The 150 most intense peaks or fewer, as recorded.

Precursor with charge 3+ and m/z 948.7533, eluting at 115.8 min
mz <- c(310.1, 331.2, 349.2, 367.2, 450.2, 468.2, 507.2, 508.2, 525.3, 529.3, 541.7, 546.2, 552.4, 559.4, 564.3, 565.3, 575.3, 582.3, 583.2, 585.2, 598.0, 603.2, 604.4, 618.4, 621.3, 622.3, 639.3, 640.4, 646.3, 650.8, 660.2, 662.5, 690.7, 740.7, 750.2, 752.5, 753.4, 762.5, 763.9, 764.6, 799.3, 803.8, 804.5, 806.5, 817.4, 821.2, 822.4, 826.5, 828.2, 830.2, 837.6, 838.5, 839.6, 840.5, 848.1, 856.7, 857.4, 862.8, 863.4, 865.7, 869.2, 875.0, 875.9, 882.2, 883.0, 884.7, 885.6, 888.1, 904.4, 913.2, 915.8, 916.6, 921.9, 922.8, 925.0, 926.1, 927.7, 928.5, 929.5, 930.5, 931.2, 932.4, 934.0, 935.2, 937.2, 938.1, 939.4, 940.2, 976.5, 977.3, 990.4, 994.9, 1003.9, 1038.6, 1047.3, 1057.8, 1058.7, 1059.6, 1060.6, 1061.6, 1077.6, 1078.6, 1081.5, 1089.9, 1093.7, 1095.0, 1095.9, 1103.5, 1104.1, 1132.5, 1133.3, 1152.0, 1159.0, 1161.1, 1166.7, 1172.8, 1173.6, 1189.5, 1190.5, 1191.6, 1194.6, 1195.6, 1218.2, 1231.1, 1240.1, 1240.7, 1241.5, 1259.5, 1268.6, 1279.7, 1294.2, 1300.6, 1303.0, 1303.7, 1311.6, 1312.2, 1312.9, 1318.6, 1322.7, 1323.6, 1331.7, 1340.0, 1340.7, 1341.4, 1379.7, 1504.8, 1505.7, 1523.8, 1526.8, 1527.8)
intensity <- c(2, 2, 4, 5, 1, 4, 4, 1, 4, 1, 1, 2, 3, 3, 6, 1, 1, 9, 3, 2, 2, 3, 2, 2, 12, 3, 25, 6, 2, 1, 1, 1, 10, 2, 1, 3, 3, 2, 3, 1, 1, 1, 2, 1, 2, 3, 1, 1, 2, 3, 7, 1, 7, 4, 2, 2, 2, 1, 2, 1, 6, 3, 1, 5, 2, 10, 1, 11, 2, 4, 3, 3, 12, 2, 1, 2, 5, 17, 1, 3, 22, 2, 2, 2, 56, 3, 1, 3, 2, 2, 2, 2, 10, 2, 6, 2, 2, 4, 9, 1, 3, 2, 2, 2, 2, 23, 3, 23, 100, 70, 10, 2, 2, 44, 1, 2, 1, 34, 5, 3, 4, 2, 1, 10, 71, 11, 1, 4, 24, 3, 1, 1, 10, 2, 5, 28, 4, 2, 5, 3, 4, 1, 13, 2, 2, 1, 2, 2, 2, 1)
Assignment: (tmt)-EAESC(cam)DC(cam)LQGFQLTHSLGGGTGSGM(ox)
Conf.: near certain, 99%
Mass error: +0.6 ppm; Intensity explained: 36%; Residues the ladder does not order: E1-E3, S4-L8, F11-L13, T14-H15, G22-M25
Peak labels:
367.2  y4
468.2  y5
525.3  y6
582.3  y7
639.3  y8
752.5  y9
839.6  y10
1077.6  y12
559.4  b3
1194.6  b8
1322.7  b9
690.7  b10^2
884.7  b13^2
1003.9  b15^2
1103.5  b17^2
1132.5  b18^2
1189.5  b20^2
1240.1  b21^2
349.2  y4-H2O
507.2  y6-H2O
564.3  y7-H2O
621.3  y8-H2O
508.2  y6-H2O iso1
565.3  y7-H2O iso1
583.2  y7 iso1
622.3  y8-H2O iso1
640.4  y8 iso1
840.5  y10 iso1
1078.6  y12 iso1
1195.6  b8 iso1
1323.6  b9 iso1

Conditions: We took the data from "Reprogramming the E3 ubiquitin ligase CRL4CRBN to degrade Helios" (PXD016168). The sample derives from Homo sapiens. The study develops small-molecule molecular glues that reprogram the CRL4-CRBN E3 ligase to degrade the Treg transcription factor Helios. Global proteomics in Jurkat cells treated with DMSO (triplicate) or 1 µM of compound ALV1 or ALV2 for 4 hours assesses degradation selectivity, with all conditions multiplexed in one TMT 11-plex pool analysed as 24 fractions. The sample: run type: fraction series; strain: Jurkat; material: cells; health: T-cell acute lymphoblastic leukemia cell line; time: 4 hours; tmt channels: vehicle (DMSO) x3, ALV1 1 µM, ALV2 1 µM; fraction: 17. The protease here was trypsin. Instrument: Orbitrap Fusion Lumos (fragmentation by CID). Fragments were measured at unit resolution, so match them within 0.5 m/z.